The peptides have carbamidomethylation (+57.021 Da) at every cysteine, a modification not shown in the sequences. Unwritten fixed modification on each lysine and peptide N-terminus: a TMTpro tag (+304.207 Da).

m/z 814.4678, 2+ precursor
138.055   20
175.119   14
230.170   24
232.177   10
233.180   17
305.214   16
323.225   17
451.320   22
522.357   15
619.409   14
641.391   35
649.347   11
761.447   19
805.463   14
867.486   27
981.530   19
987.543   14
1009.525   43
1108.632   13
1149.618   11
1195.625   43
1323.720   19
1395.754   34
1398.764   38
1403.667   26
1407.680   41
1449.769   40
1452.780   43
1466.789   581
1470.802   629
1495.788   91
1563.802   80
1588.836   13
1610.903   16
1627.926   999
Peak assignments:
  451.320 y1 +K
  522.357 y2 +A
  619.409 y3 +P
  867.486 y5 +PE[+21.9819]
  1108.632 y7 +LQ
  761.447 b4
  1009.525 b6 +PE[+21.9819]
  981.530 a6
  805.463 precursor-H2O++
  1627.926 precursor
  305.214 whole tag
Top candidate: SQLQPEPAK plus a sodium ion in place of a proton (+21.982 Da), site not determined
Certainty: possible, 40%
Alternatives: other - possible, 60%
Precursor neutral mass: 1626.921 Da

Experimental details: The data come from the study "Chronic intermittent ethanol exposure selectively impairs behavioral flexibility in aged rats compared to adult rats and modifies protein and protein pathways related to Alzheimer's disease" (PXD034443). Organism of origin: Rattus norvegicus. Sample conditions: material: hippocampus; time: aged (70 weeks old at start); tmt mix: ethanol gavage and water gavage rats; fraction: 1. Digestion protease: trypsin. The spectra were recorded on Q Exactive HF.